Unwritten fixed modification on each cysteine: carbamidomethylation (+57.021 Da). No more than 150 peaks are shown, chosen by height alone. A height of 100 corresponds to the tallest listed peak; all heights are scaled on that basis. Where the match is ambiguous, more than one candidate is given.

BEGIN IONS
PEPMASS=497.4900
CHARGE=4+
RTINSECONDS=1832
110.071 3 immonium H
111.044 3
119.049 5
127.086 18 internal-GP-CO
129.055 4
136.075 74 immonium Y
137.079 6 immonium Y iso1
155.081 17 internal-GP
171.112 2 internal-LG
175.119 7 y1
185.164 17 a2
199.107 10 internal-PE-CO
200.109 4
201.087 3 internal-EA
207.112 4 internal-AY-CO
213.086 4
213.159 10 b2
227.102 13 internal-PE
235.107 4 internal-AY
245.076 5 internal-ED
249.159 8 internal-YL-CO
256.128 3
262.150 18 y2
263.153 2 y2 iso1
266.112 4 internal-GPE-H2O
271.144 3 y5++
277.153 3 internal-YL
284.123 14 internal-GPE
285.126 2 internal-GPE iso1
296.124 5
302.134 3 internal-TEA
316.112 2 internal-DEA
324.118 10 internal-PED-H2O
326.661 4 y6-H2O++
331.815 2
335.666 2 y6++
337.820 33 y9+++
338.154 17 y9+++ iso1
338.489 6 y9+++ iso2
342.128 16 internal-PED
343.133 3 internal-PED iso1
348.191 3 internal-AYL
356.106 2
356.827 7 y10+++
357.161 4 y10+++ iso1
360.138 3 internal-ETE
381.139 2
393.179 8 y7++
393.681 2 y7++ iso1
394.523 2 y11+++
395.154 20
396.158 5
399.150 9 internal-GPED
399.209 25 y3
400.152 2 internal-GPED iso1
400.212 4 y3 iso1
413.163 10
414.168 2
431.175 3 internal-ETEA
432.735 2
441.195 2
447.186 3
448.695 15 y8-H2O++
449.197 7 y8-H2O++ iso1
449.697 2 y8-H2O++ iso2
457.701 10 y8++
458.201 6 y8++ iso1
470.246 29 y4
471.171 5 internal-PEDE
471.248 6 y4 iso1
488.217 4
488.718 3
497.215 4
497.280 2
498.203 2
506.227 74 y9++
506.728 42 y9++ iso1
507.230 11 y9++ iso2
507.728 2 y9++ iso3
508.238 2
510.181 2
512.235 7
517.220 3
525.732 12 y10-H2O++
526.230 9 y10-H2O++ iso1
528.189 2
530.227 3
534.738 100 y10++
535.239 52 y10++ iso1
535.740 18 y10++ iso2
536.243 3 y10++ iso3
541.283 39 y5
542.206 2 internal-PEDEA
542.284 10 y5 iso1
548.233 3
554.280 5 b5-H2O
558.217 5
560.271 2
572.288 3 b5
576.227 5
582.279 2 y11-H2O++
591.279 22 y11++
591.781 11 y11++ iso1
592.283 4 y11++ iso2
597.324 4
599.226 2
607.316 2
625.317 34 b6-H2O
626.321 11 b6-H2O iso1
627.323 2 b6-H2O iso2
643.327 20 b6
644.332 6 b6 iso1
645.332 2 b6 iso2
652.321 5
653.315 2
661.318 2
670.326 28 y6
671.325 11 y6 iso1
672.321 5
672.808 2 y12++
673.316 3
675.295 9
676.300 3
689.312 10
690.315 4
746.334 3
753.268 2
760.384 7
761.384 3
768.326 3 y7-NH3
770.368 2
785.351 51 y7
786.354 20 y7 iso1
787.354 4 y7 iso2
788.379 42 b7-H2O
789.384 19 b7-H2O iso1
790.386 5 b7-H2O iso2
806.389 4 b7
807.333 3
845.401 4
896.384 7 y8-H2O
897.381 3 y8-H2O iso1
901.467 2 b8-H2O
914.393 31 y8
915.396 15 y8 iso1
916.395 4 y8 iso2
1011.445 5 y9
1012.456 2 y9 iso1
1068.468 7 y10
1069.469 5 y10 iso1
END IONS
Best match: IVETEAYLGPEDEAAHSR, 99%
PTMs: none
Error: -1.1 ppm
Cleavages seen: 14 of 17
Species: Homo sapiens
Neutral mass: 1985.931 Da
Order not fixed by the main ion series: I1-V2, E3-E5

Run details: The specimen is from Homo sapiens. Cleavage enzyme: trypsin. Ions fragmented via HCD.